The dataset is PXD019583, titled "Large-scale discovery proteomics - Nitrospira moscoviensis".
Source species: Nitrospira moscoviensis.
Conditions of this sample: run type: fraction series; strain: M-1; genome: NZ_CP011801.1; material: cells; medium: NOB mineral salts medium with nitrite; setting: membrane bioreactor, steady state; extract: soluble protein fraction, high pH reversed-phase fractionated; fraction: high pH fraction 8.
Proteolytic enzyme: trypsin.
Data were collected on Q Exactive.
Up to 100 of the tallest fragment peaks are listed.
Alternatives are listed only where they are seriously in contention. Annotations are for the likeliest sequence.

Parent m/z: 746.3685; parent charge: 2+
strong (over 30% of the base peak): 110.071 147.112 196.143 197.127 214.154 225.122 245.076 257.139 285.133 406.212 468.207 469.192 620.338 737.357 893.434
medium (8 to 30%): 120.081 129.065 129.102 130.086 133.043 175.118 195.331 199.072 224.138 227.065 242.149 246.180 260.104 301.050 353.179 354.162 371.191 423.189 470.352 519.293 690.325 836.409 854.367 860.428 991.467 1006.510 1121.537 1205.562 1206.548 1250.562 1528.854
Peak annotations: y1 +K 147.112; y2 +V 246.180; y3 +C[Carbamidomethyl] 406.212; y4 +L 519.293; y5 +T 620.338; y7 +TD 836.409; y8 +G 893.434; y9 +L 1006.510; y10 +D 1121.537; y11 +E 1250.562; b2 +QL 242.149; b3 +E 371.191; y1-H2O 129.102; y1-NH3 130.086; b2-H2O 224.138; b2-NH3 225.122; b3-H2O 353.179; b3-NH3 354.162; b4-H2O 468.207; b4-NH3 469.192; a2 214.154; parent-H2O(2+) 737.357; ED-H2O internal 227.065; ED internal 245.076; C[Carbamidomethyl]V internal 260.104; immonium C(cam) 133.043
Top hit: QLEDLGTDTLC[Carbamidomethyl]VK, 0.99
Modifications: carbamidomethylation on C11 | Chemical formula: C62H106N16O24S | Theoretical neutral mass: 1490.7287 Da | Intensity explained: 61% | Backbone bonds with an ion: 10 of 12 | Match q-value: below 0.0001 | Source protein: Pyruvate carboxylase subunit B (pycB, A0A0K2G978) | Protein positions: 203-215 | Residues the ladder does not order: Q1-L2, T7-D8